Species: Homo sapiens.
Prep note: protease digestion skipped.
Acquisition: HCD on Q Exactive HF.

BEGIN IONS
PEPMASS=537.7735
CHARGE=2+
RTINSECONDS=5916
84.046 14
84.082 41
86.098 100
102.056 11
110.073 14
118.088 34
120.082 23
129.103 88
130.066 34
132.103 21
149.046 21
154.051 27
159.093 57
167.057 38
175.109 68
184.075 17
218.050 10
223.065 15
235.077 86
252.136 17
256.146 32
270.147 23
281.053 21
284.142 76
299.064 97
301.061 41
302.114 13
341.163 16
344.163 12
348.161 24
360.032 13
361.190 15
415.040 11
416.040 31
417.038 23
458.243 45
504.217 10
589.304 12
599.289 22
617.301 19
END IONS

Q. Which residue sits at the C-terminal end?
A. V, that is, valine.

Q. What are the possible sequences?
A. SM[Oxidation]LPATPWGV (high)

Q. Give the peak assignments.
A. 118.088 is y1, 175.109 is y2, 361.190 is y3, 458.243 is y4, 235.077 is b2, 348.161 is b3, 617.301 is b6, 599.289 is b6-H2O, 589.304 is a6, 252.136 is int. PAT-H2O, 270.147 is int. PAT, 341.163 is int. PWG, 86.098 is L/I immonium, 159.093 is W immonium

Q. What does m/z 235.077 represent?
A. The peak at m/z 235.077 is b2: the first 2 residues (SM), charge 1+.

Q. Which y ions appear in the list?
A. y1, y2, y3 and y4.

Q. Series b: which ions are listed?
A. b2, b3 and b6.

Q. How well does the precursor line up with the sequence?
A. Theoretical m/z = 537.7681, thus error = +10.1 ppm.